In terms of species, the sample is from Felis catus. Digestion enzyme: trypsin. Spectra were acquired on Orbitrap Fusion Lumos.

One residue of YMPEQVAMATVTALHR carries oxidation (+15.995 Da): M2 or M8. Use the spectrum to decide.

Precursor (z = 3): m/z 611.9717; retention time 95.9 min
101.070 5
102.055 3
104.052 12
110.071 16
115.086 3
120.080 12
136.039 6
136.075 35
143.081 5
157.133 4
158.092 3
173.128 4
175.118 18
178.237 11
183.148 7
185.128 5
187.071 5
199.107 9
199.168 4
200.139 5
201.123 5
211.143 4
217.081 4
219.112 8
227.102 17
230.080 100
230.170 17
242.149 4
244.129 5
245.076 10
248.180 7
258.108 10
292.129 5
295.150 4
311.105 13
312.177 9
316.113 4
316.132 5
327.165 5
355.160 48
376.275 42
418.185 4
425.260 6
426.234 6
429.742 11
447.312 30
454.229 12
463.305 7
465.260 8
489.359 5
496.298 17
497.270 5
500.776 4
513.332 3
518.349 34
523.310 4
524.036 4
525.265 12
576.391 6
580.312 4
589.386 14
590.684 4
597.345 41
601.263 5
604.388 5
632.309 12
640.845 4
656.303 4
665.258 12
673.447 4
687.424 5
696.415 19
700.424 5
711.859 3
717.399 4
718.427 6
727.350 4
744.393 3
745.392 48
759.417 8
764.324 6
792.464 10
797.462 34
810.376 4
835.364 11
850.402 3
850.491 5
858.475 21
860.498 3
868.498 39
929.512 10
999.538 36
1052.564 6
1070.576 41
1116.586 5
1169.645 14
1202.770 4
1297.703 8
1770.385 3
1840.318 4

Evidence: y9 at 999.538, y10 at 1070.576 and y11 at 1169.645. Fits M2. Does not fit M8. Site = M2; peptide = YM[Oxidation]PEQVAMATVTALHR.

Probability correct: 0.99
Peaks accounted for:
y1: 175.118
y2: 312.177
y3: 425.260
y4: 496.298
y5: 597.345
y6: 696.415
y7: 797.462
y8: 868.498
y9: 999.538
y10: 1070.576
y11: 1169.645
y12: 1297.703
b2: 311.105
b5: 665.258
b6: 764.324
b7: 835.364
y1-NH3: 158.092
y2-NH3: 295.150
y8-H2O: 850.491
y10-H2O: 1052.564
y12-NH3²⁺: 640.845
b5-CH4SO: 601.263
internal-PEQ: 355.160
internal-PEQV: 454.229
internal-PEQVA: 525.265
internal-PEQVAM: 656.303
immonium Q: 101.070
immonium E: 102.055
immonium M: 104.052
immonium H: 110.071
immonium Y: 136.075